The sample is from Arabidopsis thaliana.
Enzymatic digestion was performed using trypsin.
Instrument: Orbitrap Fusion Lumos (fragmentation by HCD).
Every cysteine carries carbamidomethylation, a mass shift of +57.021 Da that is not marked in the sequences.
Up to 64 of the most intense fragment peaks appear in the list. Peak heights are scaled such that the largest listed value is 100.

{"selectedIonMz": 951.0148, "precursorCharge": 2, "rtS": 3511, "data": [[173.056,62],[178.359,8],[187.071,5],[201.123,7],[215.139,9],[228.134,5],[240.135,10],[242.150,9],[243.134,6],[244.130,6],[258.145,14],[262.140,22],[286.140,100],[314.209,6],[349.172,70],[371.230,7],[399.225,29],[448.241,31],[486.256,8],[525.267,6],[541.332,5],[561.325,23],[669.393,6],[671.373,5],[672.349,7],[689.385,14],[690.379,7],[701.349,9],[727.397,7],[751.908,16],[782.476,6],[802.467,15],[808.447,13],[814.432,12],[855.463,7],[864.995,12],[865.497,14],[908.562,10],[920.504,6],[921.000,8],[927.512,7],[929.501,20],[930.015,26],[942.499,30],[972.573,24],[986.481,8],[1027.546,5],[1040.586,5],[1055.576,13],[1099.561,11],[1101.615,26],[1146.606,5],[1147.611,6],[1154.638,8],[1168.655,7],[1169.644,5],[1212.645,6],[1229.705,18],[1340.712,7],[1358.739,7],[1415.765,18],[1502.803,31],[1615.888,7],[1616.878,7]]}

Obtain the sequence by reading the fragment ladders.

For the precursor at m/z 951.0148 in charge state 2+, the neutral mass is 1900.015 Da.

Beginning at water plus a proton (19.018), read the y ions from the C-terminus:
y2 262.140: +243.122 = possibly D + K, or R + S
y3 349.172: +87.032 = S
y4 448.241: +99.069 = V
y5 561.325: +113.084 = L/I
y6 689.385: +128.060 = Q
y7 802.467: +113.082 = L/I
y9 972.573: +170.106 = possibly A + V, or G + L/I
y10 1101.615: +129.042 = E
y11 1229.705: +128.090 = K
y12 1358.739: +129.034 = E
y13 1415.765: +57.026 = G
y14 1502.803: +87.038 = S
y15 1615.888: +113.085 = L/I
From the final y ion to the whole peptide (MH+): 285.13 = possibly E + R, or V + W

b series | from N-terminus | start H+ (1.007):
b ion 173.056: +172.049 = possibly D + G
b ion 286.140: +113.084 = L/I
b ion 399.225: +113.085 = L/I
b ion 486.256: +87.031 = S
b ion 986.481: +500.225 = unidentified residues
b ion 1099.561: +113.080 = L/I
b ion 1212.645: +113.084 = L/I
b ion 1340.712: +128.067 = Q

Joining the ladders at b 986.481 and y 972.573: 57.02 = G

Partial sequence: [172.049]LLSGEKEGLLQLVS[243.122]. Read L as L or I.

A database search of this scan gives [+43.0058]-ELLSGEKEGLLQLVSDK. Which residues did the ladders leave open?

Gap 172.049 -> [+43.0058]-E (172.048)
Gap 243.122 -> DK (243.122)
Calculated mass 1900.015 Da; observed 1900.015 Da.

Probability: 90%
Interpreted peaks: {"y2": 262.140, "y3": 349.172, "y4": 448.241, "y5": 561.325, "y6": 689.385, "y7": 802.467, "y9": 972.573, "y10": 1101.615, "y11": 1229.705, "y12": 1358.739, "y13": 1415.765, "y14": 1502.803, "y14^2": 751.908, "y15": 1615.888, "y15^2": 808.447, "y16^2": 864.995, "b1": 173.056, "b2": 286.140, "b3": 399.225, "b4": 486.256, "b9": 986.481, "b10": 1099.561, "b11": 1212.645, "b12": 1340.712, "b13^2": 727.397, "y2-H2O": 244.130, "y6-H2O": 671.373, "y6-NH3": 672.349, "b5-H2O": 525.267, "a2": 258.145, "a3": 371.230, "parent-NH3^2": 942.499, "internal-GE": 187.071, "internal-LS": 201.123, "internal-LQ": 242.150, "internal-LLS": 314.209, "y16^2 M+1": 865.497, "y15 M+1": 1616.878}